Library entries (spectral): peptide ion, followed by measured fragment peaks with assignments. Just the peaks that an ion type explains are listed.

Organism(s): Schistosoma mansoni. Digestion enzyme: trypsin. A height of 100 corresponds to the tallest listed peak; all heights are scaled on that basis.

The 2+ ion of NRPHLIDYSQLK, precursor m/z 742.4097
110.07 84 imm H
129.10 99 y1-H2O
130.09 48 y1-NH3
136.08 100 imm Y
147.11 66 y1
254.12 15 b2-NH3
260.20 32 y2
271.15 15 b2
505.26 11 b4
618.34 8 b5
676.38 11 y11-H2O(2+)
731.42 8 b6
846.46 78 b7
1078.53 26 b9-H2O
1196.61 9 y10-NH3
1224.60 19 b10
Probability correct: 90%

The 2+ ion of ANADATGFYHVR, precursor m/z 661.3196
110.07 8 imm H
112.09 4 imm R-NH3
120.08 7 imm F
136.08 6 imm Y
158.09 21 a2
169.06 22 b2-NH3
175.12 60 y1
186.09 71 b2
240.10 7 b3-NH3
257.13 4 b3
274.19 6 y2
355.13 7 b4-NH3
411.25 12 y3
574.31 28 y4
778.40 100 y6
879.45 87 y7
950.48 57 y8
1065.51 27 y9
1136.55 25 y10
Probability correct: 99%

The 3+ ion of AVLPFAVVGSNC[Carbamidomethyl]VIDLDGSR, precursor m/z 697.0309
157.10 3 internal VG
171.11 31 b2
175.12 15 y1
185.17 2 internal VL-CO
201.12 4 internal ID-CO
213.16 2 internal VL
226.12 3 internal VGS-H2O
229.12 5 internal ID
244.13 3 internal VGS
284.20 3 b3
316.17 36 internal PFA
319.17 49 y3
415.23 33 internal PFAV
429.25 3 internal LPFA
434.20 6 y4
514.30 8 internal PFAVV
528.32 4 b5
547.28 37 y5
599.36 4 b6
662.31 65 y6
775.39 100 y7
874.46 28 y8
1034.49 6 y9
1148.53 4 y10
1292.59 12 y12
1391.65 8 y13
Probability correct: 99%

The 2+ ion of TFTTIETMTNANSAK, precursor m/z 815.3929
120.08 21 imm F
129.10 28 y1-H2O
130.09 13 y1-NH3
147.11 19 y1
185.09 23 internal TT-H2O
187.14 15 internal TI-CO
197.13 7 internal TI-H2O
201.12 6 y2-NH3
203.10 8 internal TT
215.14 15 internal TI
218.15 7 y2
221.13 100 a2
243.13 7 internal IE
249.12 55 b2
287.14 7 internal TNA
305.18 16 y3
332.16 21 b3-H2O
350.17 10 b3
402.20 6 y4-NH3
419.22 19 y4
433.21 26 b4-H2O
490.26 18 y5
604.30 18 y6
705.35 36 y7
836.39 21 y8
937.44 43 y9
1066.48 46 y10
Probability correct: 99%

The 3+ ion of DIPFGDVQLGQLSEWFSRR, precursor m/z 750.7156
175.12 10 y1
201.12 48 a2
217.13 53 internal PF-CO
228.13 3 internal VQ
229.12 4 b2
245.13 12 internal PF
299.17 2 internal QLG
302.15 5 internal PFG
320.13 6 internal FGD
417.18 20 internal PFGD
516.25 4 internal LSEW
548.30 3 y4-NH3
644.30 4 internal PFGDVQ
734.37 4 y5-NH3
950.45 9 y7-NH3
962.99 3 y16(2+)
967.47 2 y7
1063.53 7 y8-NH3
1191.59 2 y9-NH3
1248.61 24 y10-NH3
1265.64 9 y10
1361.70 7 y11-NH3
1378.73 8 y11
1489.76 6 y12-NH3
1506.78 11 y12
1605.85 56 y13
1720.88 7 y14
1777.90 100 y15
1924.96 84 y16
2022.02 47 y17
Probability correct: 99%